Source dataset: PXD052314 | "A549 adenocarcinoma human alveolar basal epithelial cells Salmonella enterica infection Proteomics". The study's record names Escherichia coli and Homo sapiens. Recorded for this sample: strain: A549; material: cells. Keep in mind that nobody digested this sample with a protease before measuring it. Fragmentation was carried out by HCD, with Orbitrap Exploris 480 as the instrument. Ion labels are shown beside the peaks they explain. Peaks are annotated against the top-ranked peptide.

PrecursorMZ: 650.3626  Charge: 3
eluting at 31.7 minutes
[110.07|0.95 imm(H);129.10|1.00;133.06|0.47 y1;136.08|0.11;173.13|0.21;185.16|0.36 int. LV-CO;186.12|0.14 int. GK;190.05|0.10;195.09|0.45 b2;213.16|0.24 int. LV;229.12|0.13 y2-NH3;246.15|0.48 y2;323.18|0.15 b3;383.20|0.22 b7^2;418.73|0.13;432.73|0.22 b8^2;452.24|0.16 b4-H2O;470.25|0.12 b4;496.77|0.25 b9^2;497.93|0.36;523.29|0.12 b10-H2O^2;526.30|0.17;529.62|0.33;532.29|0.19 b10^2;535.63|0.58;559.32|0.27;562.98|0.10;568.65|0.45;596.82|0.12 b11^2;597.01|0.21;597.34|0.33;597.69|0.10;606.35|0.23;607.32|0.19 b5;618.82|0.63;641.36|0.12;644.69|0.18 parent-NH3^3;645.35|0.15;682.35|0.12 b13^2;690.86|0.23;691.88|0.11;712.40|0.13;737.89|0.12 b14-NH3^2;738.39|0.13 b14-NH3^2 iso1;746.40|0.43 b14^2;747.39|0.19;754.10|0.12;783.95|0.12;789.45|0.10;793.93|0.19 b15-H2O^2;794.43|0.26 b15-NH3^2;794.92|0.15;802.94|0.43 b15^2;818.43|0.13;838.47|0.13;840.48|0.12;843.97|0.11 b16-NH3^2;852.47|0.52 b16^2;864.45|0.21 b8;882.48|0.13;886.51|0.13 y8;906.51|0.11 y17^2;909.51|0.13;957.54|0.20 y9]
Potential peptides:
1. HGKFHGTVKAENGKLVIN, 99%
Formula: C87H141N27O24
Precursor error: +0.9 ppm
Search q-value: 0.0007
Protein match: Glyceraldehyde-3-phosphate dehydrogenase (GAPDH, P04406)
Protein positions: 53-70
Protein's organism: Homo sapiens
Precursor neutral mass: 1948.066 Da